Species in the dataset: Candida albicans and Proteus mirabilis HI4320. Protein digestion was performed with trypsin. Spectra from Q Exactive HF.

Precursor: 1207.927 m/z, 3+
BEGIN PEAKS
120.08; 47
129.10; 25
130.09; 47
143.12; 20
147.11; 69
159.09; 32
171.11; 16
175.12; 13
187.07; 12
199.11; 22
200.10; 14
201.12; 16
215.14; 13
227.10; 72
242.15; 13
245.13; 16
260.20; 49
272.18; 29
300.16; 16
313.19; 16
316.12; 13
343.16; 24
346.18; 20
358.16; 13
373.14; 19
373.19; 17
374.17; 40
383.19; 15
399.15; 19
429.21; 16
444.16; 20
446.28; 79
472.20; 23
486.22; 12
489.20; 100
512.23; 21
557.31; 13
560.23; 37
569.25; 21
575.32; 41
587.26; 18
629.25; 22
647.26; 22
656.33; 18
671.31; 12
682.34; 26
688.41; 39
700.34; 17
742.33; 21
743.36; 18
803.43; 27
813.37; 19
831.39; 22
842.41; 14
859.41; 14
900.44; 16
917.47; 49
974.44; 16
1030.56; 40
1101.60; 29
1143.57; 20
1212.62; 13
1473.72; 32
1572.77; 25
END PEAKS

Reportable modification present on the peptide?
Modifications to report: none.

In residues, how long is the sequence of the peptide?
Residue count: 32.

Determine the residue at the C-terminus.
Lysine, i.e. K.

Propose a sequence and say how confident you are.
GIEGETIMLQAFPEFDASLVDEQALNDLEWIK
Confidence in the match: high, 99%
Other possibilities: -

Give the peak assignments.
489.20 PEFD internal, 446.28 y3+, 227.10 PE internal, 147.11 y1+, 260.20 y2+, 917.47 y7+, 120.08 imm(F), 130.09 y1-NH3+, 575.32 y4+, 1030.56 y8+, 374.17 FPE internal, 688.41 y5+, 560.23 PEFDA internal, 1473.72 y12+, 159.09 imm(W), 1101.60 y9+, 803.43 y6+, 682.34 b7-H2O+, 129.10 y1-H2O+, 1572.77 y13+, 343.16 LND internal, 472.20 VDEQ internal, 831.39 b8+, 199.11 PE-CO internal, 569.25 b6-H2O+, 1143.57 b11+, 346.18 TIM internal, 143.12 a2+, 373.14 DEQ internal, 813.37 b8-H2O+, 587.26 b6+, 700.34 b7+, 373.19 MLQ internal, 300.16 b3+, 429.21 LEW internal, 245.13 IM internal, 313.19 LQA internal, 171.11 b2+, 900.44 y7-NH3+, 201.12 SL internal, 200.10 QA internal, 1212.62 y10-NH3+, 242.15 LQ internal, 557.31 y4-H2O+, 215.14 TI internal, 358.16 DLE internal, 187.07 EG internal, 486.22 b5+